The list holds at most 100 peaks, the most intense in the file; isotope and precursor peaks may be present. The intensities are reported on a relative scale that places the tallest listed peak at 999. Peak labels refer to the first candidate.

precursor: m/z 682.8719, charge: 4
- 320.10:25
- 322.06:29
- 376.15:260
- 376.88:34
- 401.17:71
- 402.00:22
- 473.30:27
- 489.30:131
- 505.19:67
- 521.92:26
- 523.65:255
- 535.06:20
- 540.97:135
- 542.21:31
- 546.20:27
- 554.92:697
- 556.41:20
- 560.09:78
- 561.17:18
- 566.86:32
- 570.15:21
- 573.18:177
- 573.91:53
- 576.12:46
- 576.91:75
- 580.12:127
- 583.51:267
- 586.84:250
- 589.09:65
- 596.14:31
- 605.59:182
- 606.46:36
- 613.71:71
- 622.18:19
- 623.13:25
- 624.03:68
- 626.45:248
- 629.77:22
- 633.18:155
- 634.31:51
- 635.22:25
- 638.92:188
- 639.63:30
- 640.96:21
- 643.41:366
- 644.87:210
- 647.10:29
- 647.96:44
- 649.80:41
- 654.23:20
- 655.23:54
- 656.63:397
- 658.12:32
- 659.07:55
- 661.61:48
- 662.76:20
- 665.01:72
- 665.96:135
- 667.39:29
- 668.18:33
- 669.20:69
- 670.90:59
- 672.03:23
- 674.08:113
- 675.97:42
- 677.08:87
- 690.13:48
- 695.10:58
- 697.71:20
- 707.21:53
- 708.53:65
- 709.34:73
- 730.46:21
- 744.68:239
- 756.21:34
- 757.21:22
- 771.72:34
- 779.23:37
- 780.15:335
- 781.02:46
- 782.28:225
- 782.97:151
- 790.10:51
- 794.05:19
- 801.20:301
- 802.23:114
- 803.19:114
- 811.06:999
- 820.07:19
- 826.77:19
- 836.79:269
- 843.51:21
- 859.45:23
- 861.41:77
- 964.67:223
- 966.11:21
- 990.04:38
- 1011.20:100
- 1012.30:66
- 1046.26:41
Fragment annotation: y10^2 at 554.92, y11^2 +G at 583.51, y12^2 +F at 656.63, b6 at 843.51, b9^2 +DDV at 586.84, b12^2 +PFF at 782.28, b13^2 +G at 811.06, b16^2 +PPL at 964.67, y7 or y22^3 at 801.20
Proposed peptides: {"[TMT6plex]-VSVTARDDVPFFGPPLPDPAVFR": 0.99}
Mods: a TMT 6/10/11-plex tag on the N-terminus
Error: -0.1 ppm
Intensity explained: 33%
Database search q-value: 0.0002
Protein: Rap1 GTPase-activating protein 1 (Rap1gap, A2ALS5)
Protein positions: 334-356
Taxon: Mus musculus
Order taken from the database: V1-R6, D7-V9, P10-F11, P14-L16, P17-R23

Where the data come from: Taxonomy: Mus musculus. Enzyme used for proteolysis: trypsin. The fragments were produced by CID. Expect fragment mass errors of up to 0.5 m/z.